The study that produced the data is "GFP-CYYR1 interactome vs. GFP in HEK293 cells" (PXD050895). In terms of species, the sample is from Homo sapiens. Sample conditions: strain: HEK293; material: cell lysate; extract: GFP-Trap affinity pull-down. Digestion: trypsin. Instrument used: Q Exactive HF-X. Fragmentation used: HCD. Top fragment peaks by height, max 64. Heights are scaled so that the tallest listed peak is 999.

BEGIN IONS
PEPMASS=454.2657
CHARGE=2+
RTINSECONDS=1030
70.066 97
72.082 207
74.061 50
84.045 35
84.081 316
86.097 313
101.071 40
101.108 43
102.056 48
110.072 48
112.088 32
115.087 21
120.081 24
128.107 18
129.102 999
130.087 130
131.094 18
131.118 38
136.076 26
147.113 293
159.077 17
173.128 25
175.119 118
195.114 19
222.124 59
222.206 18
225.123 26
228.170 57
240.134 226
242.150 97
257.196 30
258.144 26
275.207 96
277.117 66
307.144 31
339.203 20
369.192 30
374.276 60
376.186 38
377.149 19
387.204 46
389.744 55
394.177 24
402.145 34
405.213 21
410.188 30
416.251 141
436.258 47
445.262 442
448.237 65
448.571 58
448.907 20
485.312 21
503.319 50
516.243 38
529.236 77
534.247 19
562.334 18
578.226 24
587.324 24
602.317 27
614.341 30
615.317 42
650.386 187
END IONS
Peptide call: EKFEVKK
Est. probability: 0.99
Formula: C42H70N10O12; Monoisotopic mass: 906.5175 Da; Mass error: -0.7 ppm; Explained intensity: 64%; Cleavages seen: 6 of 6; Species: Homo sapiens; Residues whose order the peaks leave open: none
Annotated peaks:
mz,ion
129.102,y1-H2O
445.262,prec-H2O 2+
84.081,immonium K-NH3
147.113,y1
240.134,b2-H2O
72.082,immonium V
650.386,y5
130.087,y1-NH3
275.207,y2
374.276,y3
389.744,y6 2+
503.319,y4
102.056,a1
387.204,b3-H2O
101.108,immonium K
615.317,b5-H2O
376.186,FEV internal
516.243,b4-H2O
84.045,immonium E-H2O
257.196,y2-H2O
258.144,b2
120.081,immonium F
405.213,b3
485.312,y4-H2O